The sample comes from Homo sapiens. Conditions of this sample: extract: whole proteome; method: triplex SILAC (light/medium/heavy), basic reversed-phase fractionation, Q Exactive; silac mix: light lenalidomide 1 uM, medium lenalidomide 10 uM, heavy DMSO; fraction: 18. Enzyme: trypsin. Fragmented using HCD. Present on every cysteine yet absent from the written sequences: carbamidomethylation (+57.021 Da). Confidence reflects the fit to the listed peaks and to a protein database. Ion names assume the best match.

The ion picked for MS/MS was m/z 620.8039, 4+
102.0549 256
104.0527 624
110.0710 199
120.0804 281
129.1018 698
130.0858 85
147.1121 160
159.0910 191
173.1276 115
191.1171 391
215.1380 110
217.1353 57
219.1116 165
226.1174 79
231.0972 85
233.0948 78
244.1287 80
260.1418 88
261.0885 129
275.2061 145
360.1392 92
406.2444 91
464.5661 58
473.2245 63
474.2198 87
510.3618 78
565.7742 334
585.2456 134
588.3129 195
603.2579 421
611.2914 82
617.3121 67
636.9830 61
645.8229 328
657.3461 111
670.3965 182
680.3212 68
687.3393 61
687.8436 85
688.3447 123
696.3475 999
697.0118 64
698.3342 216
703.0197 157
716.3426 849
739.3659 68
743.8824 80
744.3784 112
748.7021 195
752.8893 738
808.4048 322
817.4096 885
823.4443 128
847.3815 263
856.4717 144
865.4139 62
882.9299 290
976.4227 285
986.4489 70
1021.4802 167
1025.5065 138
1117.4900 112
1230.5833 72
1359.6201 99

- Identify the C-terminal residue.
  Residue: lysine (K).

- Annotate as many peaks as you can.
  * 696.3475 = y(11)++
* 817.4096 = y(13)++
* 716.3426 = b(6)+
* 752.8893 = y(12)++
* 129.1018 = y(1)-H2O+
* 104.0527 = imm M
* 603.2579 = b(5)+
* 645.8229 = y(10)++
* 808.4048 = y(13)-H2O++
* 882.9299 = y(14)++
* 976.4227 = b(8)+
* 847.3815 = b(7)+
* 102.0549 = imm E
* 698.3342 = b(6)-H2O+
* 588.3129 = y(9)++
* 147.1121 = y(1)+
* 275.2061 = y(2)+
* 585.2456 = b(5)-H2O+
* 261.0885 = internal ME
* 688.3447 = a(6)+
* 744.3784 = y(12)-NH3++
* 215.1380 = internal LT
* 360.1392 = internal TEE
* 406.2444 = y(3)+
* 260.1418 = internal MK
* 474.2198 = b(4)+
* 687.8436 = y(11)-H2O++ iso1
* 231.0972 = internal TE
* 130.0858 = y(1)-NH3+
* 244.1287 = b(2)+
* 743.8824 = y(12)-H2O++
* 226.1174 = b(2)-H2O+
* 233.0948 = internal ME-CO
* 473.2245 = internal TEEL
* 687.3393 = y(11)-H2O++
* 464.5661 = y(11)+++

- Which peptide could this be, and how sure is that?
  DKTEELMELTDEQRNELMKK [0.99]

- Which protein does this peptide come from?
  Ubiquitin carboxyl-terminal hydrolase 47 (USP47, Q96K76), residues 1319 to 1338.

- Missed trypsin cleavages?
  Cleavage did not occur after K2, R14 and K19; the total is 3.

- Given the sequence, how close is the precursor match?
  The deviation from the calculated m/z of 620.8056 is -2.8 ppm.

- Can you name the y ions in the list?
  y1, y2, y3, y9, y10, y11, y12, y13 and y14.